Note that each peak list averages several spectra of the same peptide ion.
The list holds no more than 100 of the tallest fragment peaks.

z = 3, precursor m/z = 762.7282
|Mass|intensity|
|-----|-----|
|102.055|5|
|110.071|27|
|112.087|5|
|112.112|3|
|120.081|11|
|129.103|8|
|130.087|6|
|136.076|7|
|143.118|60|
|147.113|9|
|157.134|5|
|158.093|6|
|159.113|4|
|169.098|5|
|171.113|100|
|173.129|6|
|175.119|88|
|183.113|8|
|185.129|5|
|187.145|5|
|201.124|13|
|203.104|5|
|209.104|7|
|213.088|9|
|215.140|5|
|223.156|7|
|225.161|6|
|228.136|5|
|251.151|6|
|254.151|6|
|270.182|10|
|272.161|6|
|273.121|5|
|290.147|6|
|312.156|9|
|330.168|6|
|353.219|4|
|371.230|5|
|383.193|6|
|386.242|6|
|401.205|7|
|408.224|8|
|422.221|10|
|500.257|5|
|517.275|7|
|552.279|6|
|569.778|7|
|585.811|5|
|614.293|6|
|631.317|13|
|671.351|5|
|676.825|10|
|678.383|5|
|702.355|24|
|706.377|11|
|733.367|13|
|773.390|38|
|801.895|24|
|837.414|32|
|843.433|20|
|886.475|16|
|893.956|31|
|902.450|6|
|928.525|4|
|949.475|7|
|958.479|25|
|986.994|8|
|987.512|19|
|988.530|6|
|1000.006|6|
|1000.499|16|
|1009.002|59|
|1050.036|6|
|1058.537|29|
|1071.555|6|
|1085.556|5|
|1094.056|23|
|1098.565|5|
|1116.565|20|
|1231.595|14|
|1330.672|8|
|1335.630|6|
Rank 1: VAVTELAHIVDETLAANNLDR + a sodium ion in place of a proton (+21.982 Da) (site open)
Confidence: 99%
From protein: Beta-ketoacyl-[acyl-carrier-protein] synthase III (fabH, P0A6R0)
Taxon: Escherichia coli
Assigned peaks:
* 102.055 = Imm-E
* 110.071 = Imm-H
* 112.087 = Imm-R-NH3
* 143.118 = a2
* 157.134 = int(LA-CO)
* 158.093 = y1-NH3
* 171.113 = b2
* 173.129 = int(VT-CO)
* 175.119 = y1
* 183.113 = int(VT-H2O)
* 185.129 = int(LA)
* 187.145 = int(TL-CO)
* 201.124 = int(VT)
* 209.104 = int(AH)
* 215.140 = int(TL)
* 223.156 = int(HI-CO)
* 228.136 = int(NL)
* 251.151 = int(HI)
* 254.151 = int(AVT-H2O)
* 270.182 = b3
* 272.161 = int(AVT)
* 273.121 = y2-NH3
* 290.147 = y2
* 312.156 = int(VTE-H2O)
* 330.168 = int(VTE)
* 353.219 = b4-H2O
* 371.230 = b4
* 401.205 = int(AVTE)
* 517.275 = y4
* 585.811 = b11^2+
* 614.293 = y5-NH3
* 631.317 = y5
* 676.825 = y12^2+
* 702.355 = y6
* 733.367 = y13^2+
* 773.390 = y7
* 801.895 = y14^2+
* 837.414 = y15^2+
* 886.475 = y8
* 893.956 = y16^2+
* 949.475 = y17-H2O^2+
* 958.479 = y17^2+
* 1000.006 = y18-H2O^2+
* 1000.499 = y18-NH3^2+
* 1009.002 = y18^2+
* 1058.537 = y19^2+
* 1094.056 = y20^2+
* 1098.565 = y10-H2O
* 1116.565 = y10

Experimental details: The sample analysed here came from Escherichia coli. MS2 fragmentation method: HCD.